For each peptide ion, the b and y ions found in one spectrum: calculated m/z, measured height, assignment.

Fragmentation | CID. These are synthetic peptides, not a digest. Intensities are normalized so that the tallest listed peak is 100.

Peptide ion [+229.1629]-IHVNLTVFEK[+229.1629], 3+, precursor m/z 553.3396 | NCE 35
• 326.697  7% [y(3) 2+]
• 347.216  18% [b(4) 2+]
• 376.276  40% [y(1)]
• 403.758  21% [b(5) 2+]
• 426.755  3% [y(5) 2+]
• 454.282  27% [b(6) 2+]
• 480.313  11% [b(2)]
• 483.297  1% [y(6) 2+]
• 503.816  53% [b(7) 2+]
• 505.318  42% [y(2)]
• 540.319  7% [y(7) 2+]
• 577.350  23% [b(8) 2+]
• 579.382  12% [b(3)]
• 641.871  33% [b(9) 2+]
• 652.387  100% [y(3)]
• 693.424  4% [b(4)]
• 751.455  42% [y(4)]
• 806.509  4% [b(5)]
• 852.503  10% [y(5)]
• 907.556  4% [b(6)]
• 1006.625  5% [b(7)]

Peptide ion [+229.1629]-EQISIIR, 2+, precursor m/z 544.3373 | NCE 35
• 175.119  31% [y(1)]
• 288.203  4% [y(2)]
• 301.205  1% [y(5) 2+]
• 359.213  24% [b(1)]
• 401.287  4% [y(3)]
• 487.271  23% [b(2)]
• 488.319  17% [y(4)]
• 600.355  21% [b(3)]
• 601.403  19% [y(5)]
• 687.387  49% [b(4)]
• 729.462  40% [y(6)]
• 800.472  100% [b(5)]
• 913.556  68% [b(6)]

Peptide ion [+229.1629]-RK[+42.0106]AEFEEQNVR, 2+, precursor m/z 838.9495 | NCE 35
• 274.187  3% [y(2)]
• 386.271  18% [b(1)]
• 387.691  4% [y(6) 2+]
• 388.230  5% [y(3)]
• 452.266  2% [b(5) 2+]
• 516.289  64% [y(4)]
• 556.377  6% [b(2)]
• 581.309  9% [b(7) 2+]
• 627.414  19% [b(3)]
• 645.331  84% [y(5)]
• 646.318  27% [y(10) 2+]
• 702.359  100% [b(9) 2+]
• 751.894  64% [b(10) 2+]
• 756.457  51% [b(4)]
• 774.374  13% [y(6)]
• 903.525  12% [b(5)]
• 921.442  57% [y(7)]
• 1032.568  64% [b(6)]
• 1050.485  10% [y(8)]
• 1121.522  19% [y(9)]
• 1161.610  48% [b(7)]
• 1289.669  8% [b(8)]
• 1291.628  34% [y(10)]
• 1403.712  12% [b(9)]
• 1502.780  24% [b(10)]

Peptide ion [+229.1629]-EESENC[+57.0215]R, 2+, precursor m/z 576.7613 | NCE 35
• 175.119  6% [y(1)]
• 335.150  9% [y(2)]
• 359.213  34% [b(1)]
• 397.659  3% [y(6) 2+]
• 449.193  74% [y(3)]
• 488.255  80% [b(2)]
• 665.267  73% [y(5)]
• 704.330  100% [b(4)]
• 794.310  41% [y(6)]
• 818.373  60% [b(5)]
• 978.404  30% [b(6)]

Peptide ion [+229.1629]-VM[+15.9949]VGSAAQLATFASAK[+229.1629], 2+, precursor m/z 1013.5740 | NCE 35
• 376.276  50% [y(1)]
• 476.274  25% [b(2)]
• 534.345  75% [y(3)]
• 605.382  50% [y(4)]
• 726.406  25% [y(13) 2+]
• 752.450  50% [y(5)]
• 790.433  25% [b(6)]
• 853.498  75% [y(6)]
• 861.470  25% [b(7)]
• 924.535  100% [y(7)]
• 989.529  50% [b(8)]
• 1037.619  50% [y(8)]
• 1102.613  50% [b(9)]
• 1165.678  50% [y(9)]
• 1173.650  25% [b(10)]
• 1236.715  50% [y(10)]
• 1307.752  25% [y(11)]
• 1451.806  75% [y(13)]
• 1550.874  25% [y(14)]

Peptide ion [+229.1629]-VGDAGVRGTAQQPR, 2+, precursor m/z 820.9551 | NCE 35
• 272.172  2% [y(2)]
• 329.239  2% [b(1)]
• 386.260  1% [b(2)]
• 501.287  28% [b(3)]
• 570.815  100% [y(11) 2+]
• 572.324  14% [b(4)]
• 599.326  2% [y(5)]
• 621.344  1% [b(11) 2+]
• 628.329  3% [y(12) 2+]
• 629.346  2% [b(5)]
• 685.373  9% [b(12) 2+]
• 700.374  2% [y(6)]
• 728.414  3% [b(6)]
• 733.899  6% [b(13) 2+]
• 757.395  25% [y(7)]
• 884.515  3% [b(7)]
• 1140.623  15% [y(11)]
• 1241.680  2% [b(11)]
• 1369.739  4% [b(12)]
• 1466.791  2% [b(13)]

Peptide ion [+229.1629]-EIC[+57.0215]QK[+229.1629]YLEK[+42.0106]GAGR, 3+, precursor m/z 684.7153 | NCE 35
• 232.140  1% [y(2)]
• 303.178  1% [y(3)]
• 330.177  1% [y(6) 2+]
• 359.213  22% [b(1)]
• 360.199  14% [y(4)]
• 472.297  12% [b(2)]
• 530.305  52% [y(5)]
• 559.326  44% [b(5) 2+]
• 632.328  10% [b(3)]
• 640.857  64% [b(6) 2+]
• 646.880  13% [y(9) 2+]
• 659.347  18% [y(6)]
• 697.399  36% [b(7) 2+]
• 710.909  9% [y(10) 2+]
• 760.386  7% [b(4)]
• 761.921  100% [b(8) 2+]
• 772.431  16% [y(7)]
• 790.924  31% [y(11) 2+]
• 847.466  49% [y(12) 2+]
• 875.484  35% [b(10) 2+]
• 911.003  26% [b(11) 2+]
• 935.495  14% [y(8)]
• 939.513  54% [b(12) 2+]
• 1393.791  1% [b(7)]
• 1522.834  1% [b(8)]

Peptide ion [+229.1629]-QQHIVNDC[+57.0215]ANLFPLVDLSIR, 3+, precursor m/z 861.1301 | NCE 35
• 312.177  2% [b(3) 2+]
• 368.719  2% [b(4) 2+]
• 375.235  2% [y(3)]
• 418.253  2% [b(5) 2+]
• 456.779  3% [y(8) 2+]
• 475.274  2% [b(6) 2+]
• 486.287  2% [b(2)]
• 488.319  5% [y(4)]
• 530.313  2% [y(9) 2+]
• 532.788  4% [b(7) 2+]
• 603.346  9% [y(5)]
• 612.803  8% [b(8) 2+]
• 623.346  5% [b(3)]
• 648.322  6% [b(9) 2+]
• 702.414  5% [y(6)]
• 705.343  46% [b(10) 2+]
• 736.430  6% [b(4)]
• 761.885  100% [b(11) 2+]
• 815.499  4% [y(7)]
• 816.924  2% [y(14) 2+]
• 835.499  73% [b(5)]
• 912.551  77% [y(8)]
• 940.488  4% [b(14) 2+]
• 949.542  2% [b(6)]
• 990.022  5% [b(15) 2+]
• 1047.536  5% [b(16) 2+]
• 1048.552  3% [y(18) 2+]
• 1059.620  33% [y(9)]
• 1064.569  4% [b(7)]
• 1104.078  1% [b(17) 2+]
• 1172.704  7% [y(10)]
• 1204.136  1% [b(19) 2+]
• 1286.747  6% [y(11)]
• 1357.784  2% [y(12)]
• 1517.814  1% [y(13)]
• 1522.763  1% [b(11)]
• 1669.832  1% [b(12)]